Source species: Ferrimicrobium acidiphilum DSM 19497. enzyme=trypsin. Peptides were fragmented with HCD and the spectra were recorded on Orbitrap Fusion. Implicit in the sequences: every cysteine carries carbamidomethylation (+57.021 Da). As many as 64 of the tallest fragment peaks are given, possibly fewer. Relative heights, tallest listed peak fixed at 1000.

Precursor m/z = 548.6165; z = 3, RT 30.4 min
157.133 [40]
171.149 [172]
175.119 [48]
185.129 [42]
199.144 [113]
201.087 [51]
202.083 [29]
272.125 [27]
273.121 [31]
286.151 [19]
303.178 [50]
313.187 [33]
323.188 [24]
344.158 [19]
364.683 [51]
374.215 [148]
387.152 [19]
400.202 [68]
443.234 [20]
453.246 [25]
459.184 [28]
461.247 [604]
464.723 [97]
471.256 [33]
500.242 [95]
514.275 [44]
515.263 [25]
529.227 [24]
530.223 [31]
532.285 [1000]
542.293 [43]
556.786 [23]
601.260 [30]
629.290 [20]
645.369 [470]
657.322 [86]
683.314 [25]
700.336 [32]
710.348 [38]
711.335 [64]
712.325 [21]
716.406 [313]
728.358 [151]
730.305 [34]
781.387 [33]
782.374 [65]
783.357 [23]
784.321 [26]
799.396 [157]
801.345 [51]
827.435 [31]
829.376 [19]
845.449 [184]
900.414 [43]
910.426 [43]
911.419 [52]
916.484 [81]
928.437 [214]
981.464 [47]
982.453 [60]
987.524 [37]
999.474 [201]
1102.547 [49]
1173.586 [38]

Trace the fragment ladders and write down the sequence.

The neutral mass is 1642.828 Da for the 3+ precursor at m/z 548.6165.

From a start of water plus a proton (19.018), the y ions read from the C-terminal end:
y1 175.119: +156.101 = R
y2 303.178: +128.059 = Q
y3 374.215: +71.037 = A
y4 461.247: +87.032 = S
y5 532.285: +71.038 = A
y6 645.369: +113.084 = L/I
y7 716.406: +71.037 = A
y8 845.449: +129.043 = E
y9 916.484: +71.035 = A
y10 987.524: +71.040 = A
y11 1102.547: +115.023 = D
y12 1173.586: +71.039 = A
Final y -> MH+: 470.25 = a stretch that the mass alone does not identify

b ions, from the N-terminus, starting at a proton (1.007):
b2 199.144: +198.137 = a gap consistent with V + V
b3 313.187: +114.043 = N
b5 471.256: +158.069 = possibly A + S, or G + T (order not shown)
b6 542.293: +71.037 = A
b7 657.322: +115.029 = D
b8 728.358: +71.036 = A
b9 799.396: +71.038 = A
b10 928.437: +129.041 = E
b11 999.474: +71.037 = A

These singly charged ions give only part of the sequence: {198.137}N{158.069}ADAAEALASAQR. Any L could be I.

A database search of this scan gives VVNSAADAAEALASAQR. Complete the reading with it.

VV accounts for the 198.137 gap (calc. 198.137).
SA accounts for the 158.069 gap (calc. 158.069).
The whole peptide comes to 1642.827 Da, against 1642.828 measured.

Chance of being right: 0.99
Annotated peaks: 532.285 -> y5, 461.247 -> y4, 645.369 -> y6, 716.406 -> y7, 928.437 -> b10, 999.474 -> b11, 845.449 -> y8, 171.149 -> a2, 799.396 -> b9, 728.358 -> b8, 374.215 -> y3, 199.144 -> b2, 657.322 -> b7, 916.484 -> y9, 782.374 -> b9-NH3, 711.335 -> b8-NH3, 982.453 -> b11-NH3, 911.419 -> b10-NH3, 201.087 -> int AE, 303.178 -> y2, 1102.547 -> y11, 175.119 -> y1, 981.464 -> b11-H2O, 514.275 -> y5-H2O, 542.293 -> b6, 910.426 -> b10-H2O, 185.129 -> int AL, 157.133 -> int AL-CO, 710.348 -> b8-H2O, 1173.586 -> y12, 987.524 -> y10, 313.187 -> b3, 471.256 -> b5, 781.387 -> b9-H2O, 273.121 -> int NSA, 827.435 -> y8-H2O, 202.083 -> int NS, 272.125 -> int AAE, 515.263 -> y5-NH3, 453.246 -> b5-H2O, 323.188 -> y6++, 443.234 -> y4-H2O, 286.151 -> y2-NH3, 344.158 -> int NSAA, 387.152 -> int DAAE